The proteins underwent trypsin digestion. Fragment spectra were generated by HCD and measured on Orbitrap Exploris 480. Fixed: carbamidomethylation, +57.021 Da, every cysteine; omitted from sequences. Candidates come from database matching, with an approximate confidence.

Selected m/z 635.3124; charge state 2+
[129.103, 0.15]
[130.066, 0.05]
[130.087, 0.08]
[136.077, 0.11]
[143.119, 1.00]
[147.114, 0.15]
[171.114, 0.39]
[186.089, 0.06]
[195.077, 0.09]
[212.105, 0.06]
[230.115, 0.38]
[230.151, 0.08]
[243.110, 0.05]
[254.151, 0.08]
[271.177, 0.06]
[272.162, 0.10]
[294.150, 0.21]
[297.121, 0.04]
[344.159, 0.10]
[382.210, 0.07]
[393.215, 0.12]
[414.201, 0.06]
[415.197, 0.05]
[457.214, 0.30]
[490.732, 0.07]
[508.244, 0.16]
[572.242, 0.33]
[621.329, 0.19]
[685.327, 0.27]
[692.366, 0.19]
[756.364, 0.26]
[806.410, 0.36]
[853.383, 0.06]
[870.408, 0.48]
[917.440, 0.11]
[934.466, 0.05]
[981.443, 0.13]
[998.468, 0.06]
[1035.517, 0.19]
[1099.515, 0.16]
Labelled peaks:
- y1-H2O, 129.103
- y1-NH3, 130.087
- Y immonium, 136.077
- a2, 143.119
- y1, 147.114
- b2, 171.114
- internal NA, 186.089
- internal TQ-H2O, 212.105
- internal TQ, 230.115
- y2-CH4SO, 230.151
- internal QN, 243.110
- b3-H2O, 254.151
- b3, 272.162
- y2, 294.150
- internal TQN, 344.159
- b4-H2O, 382.210
- y3-CH4SO, 393.215
- internal NALD, 414.201
- internal TQNA, 415.197
- y3, 457.214
- y8-H2O 2+, 490.732
- y4-CH4SO, 508.244
- y4, 572.242
- y5-CH4SO, 621.329
- y5, 685.327
- y6-CH4SO, 692.366
- y6, 756.364
- y7-CH4SO, 806.410
- y7-NH3, 853.383
- y7, 870.408
- y8-CH4SO, 934.466
- y8-NH3, 981.443
- y8, 998.468
- y9-CH4SO, 1035.517
- y9, 1099.515
Candidate: GITQNALDYM(+15.99)K
Reliability: 0.99
Modified residues: oxidation on M10 | Elemental formula: C54H88N14O19S | Precursor error: +2.5 ppm | Explained intensity: 95% | Backbone bonds with an ion: 9 of 10 | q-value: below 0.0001 | Residues whose order the peaks leave open: G1-I2